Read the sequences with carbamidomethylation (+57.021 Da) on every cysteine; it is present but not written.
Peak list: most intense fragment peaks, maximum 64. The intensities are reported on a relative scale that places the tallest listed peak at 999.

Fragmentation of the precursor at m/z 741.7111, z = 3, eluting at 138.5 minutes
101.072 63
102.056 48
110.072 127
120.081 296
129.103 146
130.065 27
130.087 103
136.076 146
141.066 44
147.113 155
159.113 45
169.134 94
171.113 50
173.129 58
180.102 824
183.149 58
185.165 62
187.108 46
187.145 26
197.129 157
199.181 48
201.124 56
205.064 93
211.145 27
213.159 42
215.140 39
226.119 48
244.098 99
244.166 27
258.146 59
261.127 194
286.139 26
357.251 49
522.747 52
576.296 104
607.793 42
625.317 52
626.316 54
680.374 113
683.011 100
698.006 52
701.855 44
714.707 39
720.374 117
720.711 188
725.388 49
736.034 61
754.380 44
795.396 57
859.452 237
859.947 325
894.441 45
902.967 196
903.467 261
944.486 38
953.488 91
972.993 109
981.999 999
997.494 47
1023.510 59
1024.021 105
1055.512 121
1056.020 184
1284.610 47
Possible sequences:
1. IM[Oxidation]GTSPLQIDRAEDRSIFSA, very high
Chemical formula: C94H155N27O33S | Calculated mass: 2222.1001 Da | Error: +5.1 ppm | Explained intensity: 56% | Bond coverage: 10 of 19 | Species: Homo sapiens | Precursor neutral mass: 2222.111 Da
Identified fragments: y6 680.37 | y7 795.40 | y10^2 576.30 | y13^2 754.38 | y15^2 859.45 | y16^2 902.97 | y17^2 953.49 | y18^2 982.00 | y19^2 1055.51 | b2 261.13 | b18^2 1024.02 | y17-H2O^2 944.49 | y18-H2O^2 972.99 | b2-CH4SO 197.13 | precursor-CH4SO^3 720.37 | precursor-NH3^3 736.03 | int TSP 286.14 | imm Q 101.07 | imm E 102.06 | imm F 120.08 | precursor-CH4SO^3 M+1 720.71 | y15^2 M+1 859.95 | y16^2 M+1 903.47 | y19^2 M+1 1056.02

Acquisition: Origin (species): Homo sapiens. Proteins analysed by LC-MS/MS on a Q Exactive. The sample: method: Q Exactive, LC-MS/MS. The experiment used HCD for fragmentation.